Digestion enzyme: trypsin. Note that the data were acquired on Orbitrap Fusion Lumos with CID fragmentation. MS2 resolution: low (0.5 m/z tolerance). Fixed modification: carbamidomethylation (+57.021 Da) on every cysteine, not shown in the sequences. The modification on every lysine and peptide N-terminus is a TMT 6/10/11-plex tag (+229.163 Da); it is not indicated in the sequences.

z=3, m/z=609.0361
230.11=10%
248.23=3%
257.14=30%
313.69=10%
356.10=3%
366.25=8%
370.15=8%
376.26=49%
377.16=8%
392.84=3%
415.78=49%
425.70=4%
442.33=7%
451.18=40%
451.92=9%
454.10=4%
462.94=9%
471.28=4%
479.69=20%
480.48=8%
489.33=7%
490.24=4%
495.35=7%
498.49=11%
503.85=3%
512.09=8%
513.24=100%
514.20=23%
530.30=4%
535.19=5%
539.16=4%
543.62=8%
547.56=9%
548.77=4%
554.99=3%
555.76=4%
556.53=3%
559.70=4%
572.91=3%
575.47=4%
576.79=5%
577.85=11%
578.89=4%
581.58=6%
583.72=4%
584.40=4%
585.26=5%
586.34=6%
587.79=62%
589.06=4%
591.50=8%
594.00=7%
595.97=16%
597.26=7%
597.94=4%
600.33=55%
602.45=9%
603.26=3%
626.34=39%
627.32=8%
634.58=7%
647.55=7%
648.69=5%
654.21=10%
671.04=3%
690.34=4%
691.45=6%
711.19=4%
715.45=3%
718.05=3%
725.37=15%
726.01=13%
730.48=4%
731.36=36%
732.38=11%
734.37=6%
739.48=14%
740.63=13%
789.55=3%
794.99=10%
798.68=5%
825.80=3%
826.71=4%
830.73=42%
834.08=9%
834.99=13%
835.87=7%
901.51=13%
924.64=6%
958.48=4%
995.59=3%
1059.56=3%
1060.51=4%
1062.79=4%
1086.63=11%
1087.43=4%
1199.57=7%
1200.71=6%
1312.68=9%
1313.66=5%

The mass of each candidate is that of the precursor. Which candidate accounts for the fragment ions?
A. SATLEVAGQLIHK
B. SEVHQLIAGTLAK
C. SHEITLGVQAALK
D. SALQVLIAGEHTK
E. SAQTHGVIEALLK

SATLEVAGQLIHK, choice A. Compare the matched b and y ions: 22 for A, 6 for B, 6 for C, 2 for D and 6 for E.

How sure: 99%
Explained peaks: 513.24 [y2]; 600.33 [b10²⁺]; 376.26 [y1]; 415.78 [b6²⁺]; 451.18 [b7²⁺]; 626.34 [y3]; 731.36 [b5]; 257.14 [y2²⁺]; 514.20 [y2 13C]; 479.69 [b8²⁺]; 725.37 [b12²⁺]; 739.48 [y4]; 901.51 [b7]; 732.38 [b5 13C]; 498.49 [y7²⁺]; 1086.63 [b9]; 313.69 [y3²⁺]; 602.45 [b4]; 1312.68 [b11]; 462.94 [y6²⁺]; 591.50 [b10-H2O²⁺]; 543.62 [b9²⁺]; 370.15 [b2-H2O or y4²⁺]; 627.32 [y3 13C]; 377.16 [y1 13C]; 495.35 [y2-H2O]; 1199.57 [b10]; 924.64 [y6]; 1200.71 [b10 13C]; 1313.66 [b11 13C]; 958.48 [b8]; 995.59 [y7]; 603.26 [b4 13C]